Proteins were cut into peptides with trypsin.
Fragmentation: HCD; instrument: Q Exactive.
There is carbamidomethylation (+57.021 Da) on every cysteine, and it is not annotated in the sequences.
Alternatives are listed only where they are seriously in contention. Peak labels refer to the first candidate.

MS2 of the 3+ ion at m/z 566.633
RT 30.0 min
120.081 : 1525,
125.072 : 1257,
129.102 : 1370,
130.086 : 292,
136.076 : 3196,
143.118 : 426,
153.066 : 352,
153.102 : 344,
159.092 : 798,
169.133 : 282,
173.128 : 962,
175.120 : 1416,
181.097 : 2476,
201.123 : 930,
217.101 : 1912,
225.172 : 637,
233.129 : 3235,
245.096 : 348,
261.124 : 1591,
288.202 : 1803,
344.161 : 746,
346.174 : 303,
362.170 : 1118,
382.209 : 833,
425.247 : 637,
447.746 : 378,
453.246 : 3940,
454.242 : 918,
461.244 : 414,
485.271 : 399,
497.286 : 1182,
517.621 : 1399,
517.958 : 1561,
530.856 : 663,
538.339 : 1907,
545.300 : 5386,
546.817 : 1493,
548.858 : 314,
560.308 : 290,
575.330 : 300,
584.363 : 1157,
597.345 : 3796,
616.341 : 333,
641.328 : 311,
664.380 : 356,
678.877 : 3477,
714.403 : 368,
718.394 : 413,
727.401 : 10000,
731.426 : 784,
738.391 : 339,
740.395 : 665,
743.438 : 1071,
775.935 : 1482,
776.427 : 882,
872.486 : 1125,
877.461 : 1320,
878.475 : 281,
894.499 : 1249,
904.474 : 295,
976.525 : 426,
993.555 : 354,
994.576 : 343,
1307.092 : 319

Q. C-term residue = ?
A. Arginine, written R.

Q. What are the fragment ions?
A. y1 +R (175.120), y5 (584.363), y6 +F (731.426), y7 +Y (894.499), y7 2+ (447.746), y8 +V (993.555), y8 2+ (497.286), y9 2+ +V (546.817), y10 2+ +T (597.345), y11 2+ +Y (678.877), y12 2+ +P (727.401), y12 3+ (485.271), y13 2+ +P (775.935), y13 3+ (517.621), b2 +M(+15.99)P (245.096), y6-NH3 (714.403), y7-NH3 (877.461), y12-H2O 2+ (718.394), b2-CH4SO (181.097), b6-CH4SO (641.328), b7-CH4SO (740.395), a2 (217.101), p-CH4SO 3+ (545.300), int. TV-CO (173.128), int. TV (201.123), int. PY-CO (233.129), int. PY (261.124), int. PYT-H2O (344.161), int. PYT (362.170), int. PYTVV (560.308), immonium F (120.081), immonium Y (136.076), y13 3+ M+1 (517.958)

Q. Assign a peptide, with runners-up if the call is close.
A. M(+15.99)PPYTVVYFPVRGR (99%)